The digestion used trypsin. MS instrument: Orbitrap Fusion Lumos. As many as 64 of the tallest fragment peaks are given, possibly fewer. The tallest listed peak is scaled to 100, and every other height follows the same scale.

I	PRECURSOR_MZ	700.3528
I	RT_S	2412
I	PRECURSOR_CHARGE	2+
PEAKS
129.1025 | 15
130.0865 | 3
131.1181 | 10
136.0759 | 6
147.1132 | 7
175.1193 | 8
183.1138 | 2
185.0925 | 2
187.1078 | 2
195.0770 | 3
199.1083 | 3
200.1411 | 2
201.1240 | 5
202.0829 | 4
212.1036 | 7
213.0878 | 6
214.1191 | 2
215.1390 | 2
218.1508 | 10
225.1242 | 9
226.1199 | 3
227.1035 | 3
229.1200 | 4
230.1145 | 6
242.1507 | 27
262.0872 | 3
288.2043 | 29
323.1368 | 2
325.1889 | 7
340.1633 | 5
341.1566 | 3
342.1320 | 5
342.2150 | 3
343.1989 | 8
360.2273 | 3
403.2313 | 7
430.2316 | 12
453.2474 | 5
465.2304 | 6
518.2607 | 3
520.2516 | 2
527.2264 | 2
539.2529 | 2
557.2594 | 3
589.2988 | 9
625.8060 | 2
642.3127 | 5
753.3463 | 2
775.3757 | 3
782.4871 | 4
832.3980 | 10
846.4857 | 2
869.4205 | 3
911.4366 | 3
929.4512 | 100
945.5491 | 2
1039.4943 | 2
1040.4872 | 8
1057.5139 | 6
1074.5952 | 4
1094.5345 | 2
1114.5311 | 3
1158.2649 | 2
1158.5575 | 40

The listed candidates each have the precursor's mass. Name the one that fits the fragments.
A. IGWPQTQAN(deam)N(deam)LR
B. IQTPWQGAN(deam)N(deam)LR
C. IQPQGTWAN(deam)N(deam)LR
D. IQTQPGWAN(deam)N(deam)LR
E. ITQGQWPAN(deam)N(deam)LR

The answer is IQTQPGWAN(deam)N(deam)LR, option D.

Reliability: firm, 99%
Marked peaks: 175.12 y1; 288.20 y2; 403.23 y3; 518.26 y4; 589.30 y5; 775.38 y6; 832.40 y7; 929.45 y8; 465.23 y8++; 1057.51 y9; 1158.56 y10; 242.15 b2; 343.20 b3; 1040.49 y9-NH3; 225.12 b2-NH3; 325.19 b3-H2O; 453.25 b4-H2O; 201.12 int. N(deam)L-CO; 212.10 int. QT-H2O; 226.12 int. QP; 229.12 int. N(deam)L; 230.11 int. QT; 527.23 int. PGWAN(deam)